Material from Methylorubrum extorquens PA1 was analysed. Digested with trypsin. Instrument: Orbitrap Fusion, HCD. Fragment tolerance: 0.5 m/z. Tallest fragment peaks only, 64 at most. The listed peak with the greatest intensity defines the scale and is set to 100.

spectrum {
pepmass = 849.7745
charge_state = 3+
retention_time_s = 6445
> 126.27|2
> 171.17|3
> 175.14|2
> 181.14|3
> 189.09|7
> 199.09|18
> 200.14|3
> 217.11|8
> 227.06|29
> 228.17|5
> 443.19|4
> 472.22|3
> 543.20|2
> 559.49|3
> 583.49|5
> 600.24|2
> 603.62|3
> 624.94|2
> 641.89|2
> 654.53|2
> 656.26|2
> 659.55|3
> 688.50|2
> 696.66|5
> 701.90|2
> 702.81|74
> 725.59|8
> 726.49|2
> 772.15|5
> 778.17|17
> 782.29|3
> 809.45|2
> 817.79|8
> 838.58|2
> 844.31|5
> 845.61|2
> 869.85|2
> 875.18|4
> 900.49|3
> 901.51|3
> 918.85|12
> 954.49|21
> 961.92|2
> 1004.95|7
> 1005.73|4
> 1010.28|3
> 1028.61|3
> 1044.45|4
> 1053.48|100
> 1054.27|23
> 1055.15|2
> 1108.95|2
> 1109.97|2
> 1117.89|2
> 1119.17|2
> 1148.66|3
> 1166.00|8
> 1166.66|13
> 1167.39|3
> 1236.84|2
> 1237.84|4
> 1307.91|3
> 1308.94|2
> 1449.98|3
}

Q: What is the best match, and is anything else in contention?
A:
* SEPEPTASDAIAAAAHQIVEALSLR, probability 0.99

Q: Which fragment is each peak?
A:
175.14 → y1
189.09 → a2
199.09 → b2-18
217.11 → b2
443.19 → b4
559.49 → y5
583.49 → y10^2
656.26 → b14^2
688.50 → y6
702.81 → y21^3
725.59 → y14^2
778.17 → y23^3
817.79 → y16^2
875.18 → y17^2
900.49 → y8
918.85 → y18^2
954.49 → y19^2
1028.61 → y9
1053.48 → y21^2
1117.89 → y22^2
1148.66 → y10-17
1166.00 → y23^2
1236.84 → y11
1307.91 → y12
1308.94 → y12 isotope
1449.98 → y14

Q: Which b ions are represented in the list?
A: b2, b4 and b14.

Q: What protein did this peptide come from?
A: Pyruvate kinase (pyk, A0A1S1P7P5), residues 347 to 371.